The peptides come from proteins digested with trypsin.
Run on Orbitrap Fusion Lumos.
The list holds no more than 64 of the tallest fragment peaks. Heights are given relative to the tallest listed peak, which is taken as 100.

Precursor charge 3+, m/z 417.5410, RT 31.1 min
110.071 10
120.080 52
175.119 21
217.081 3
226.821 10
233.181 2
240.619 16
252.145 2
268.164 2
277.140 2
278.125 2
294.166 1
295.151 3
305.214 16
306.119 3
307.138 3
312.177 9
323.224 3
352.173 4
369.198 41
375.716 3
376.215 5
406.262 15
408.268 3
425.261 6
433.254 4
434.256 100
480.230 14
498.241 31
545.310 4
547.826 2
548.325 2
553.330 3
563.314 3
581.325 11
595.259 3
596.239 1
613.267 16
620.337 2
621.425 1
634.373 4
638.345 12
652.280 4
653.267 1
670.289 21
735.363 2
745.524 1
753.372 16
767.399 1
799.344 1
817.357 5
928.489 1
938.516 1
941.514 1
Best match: [TMTpro]-EFGDEGHR, probability 99%
Modified residues: a TMTpro tag on the N-terminus; Chemical formula: C47[13C]7H80N14[15N]2O18; Precursor error: -0.0 ppm; Intensity explained: 87%; Cleavages seen: 7 of 7; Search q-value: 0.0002; Observed mass: 1249.601 Da; Order not fixed by the main ion series: none
Labelled peaks:
434.26  b1
120.08  imm. F
369.20  y3
498.24  y4
670.29  y6
175.12  y1
240.62  y4-18(2+)
305.21  intact tag
753.37  b4
613.27  y5
406.26  a1
480.23  y4-18
638.35  b3
581.33  b2
110.07  imm. H
312.18  y2
817.36  y7
652.28  y6-18
352.17  y3-17
553.33  a2
563.31  b2-18
295.15  y2-17
595.26  y5-18
307.14  y5(2+)
620.34  b3-18
735.36  b4-18
294.17  y2-18
596.24  y5-17
653.27  y6-17
799.34  y7-18